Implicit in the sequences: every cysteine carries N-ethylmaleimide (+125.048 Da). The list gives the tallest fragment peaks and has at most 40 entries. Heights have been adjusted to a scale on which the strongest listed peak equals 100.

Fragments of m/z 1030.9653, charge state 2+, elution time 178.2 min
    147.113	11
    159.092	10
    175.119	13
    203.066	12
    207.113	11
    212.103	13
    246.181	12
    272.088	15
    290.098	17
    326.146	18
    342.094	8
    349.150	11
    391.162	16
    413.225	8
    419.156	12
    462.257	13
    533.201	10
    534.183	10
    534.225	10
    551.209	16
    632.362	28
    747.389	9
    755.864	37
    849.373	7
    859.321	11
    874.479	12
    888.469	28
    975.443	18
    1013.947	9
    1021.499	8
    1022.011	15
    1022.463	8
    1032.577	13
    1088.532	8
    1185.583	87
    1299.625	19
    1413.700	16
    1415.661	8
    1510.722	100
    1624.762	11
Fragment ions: 147.113: y1 | 246.181: y2 | 462.257: y4 | 632.362: y6 | 747.389: y7 | 975.443: y8 | 1088.532: y9 | 1185.583: y10 | 1299.625: y11 | 1510.722: y13 | 755.864: y13++ | 1624.762: y14 | 203.066: b2 | 290.098: b3 | 551.209: b5 | 272.088: b3-H2O | 419.156: b4-H2O | 533.201: b5-H2O | 534.183: b5-NH3 | 859.321: b8-NH3 | 212.103: int. NP | 326.146: int. NPN | 349.150: int. SFN
Candidates, best first:
  SDSFNPNNPLCDGLSEVK [0.99]
Calculated mass: 2059.9157 Da; Precursor error: +0.2 ppm; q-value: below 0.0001; Protein: 1-phosphatidylinositol 4,5-bisphosphate phosphodiesterase gamma (sl, Q9VXH3); Position in protein: 1093-1110; Species: Drosophila melanogaster; Order not shown by the fragments: S1-D2, P6-N7, G13-L14, S15-E16

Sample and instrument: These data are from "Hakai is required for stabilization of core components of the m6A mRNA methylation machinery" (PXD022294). Sample organism: Drosophila melanogaster. Conditions of this sample: strain: S2R+; material: cells; genotype: control knockdown (lacZ dsRNA). Proteins were proteolysed with trypsin. Fragment spectra were generated by HCD and measured on Q Exactive Plus.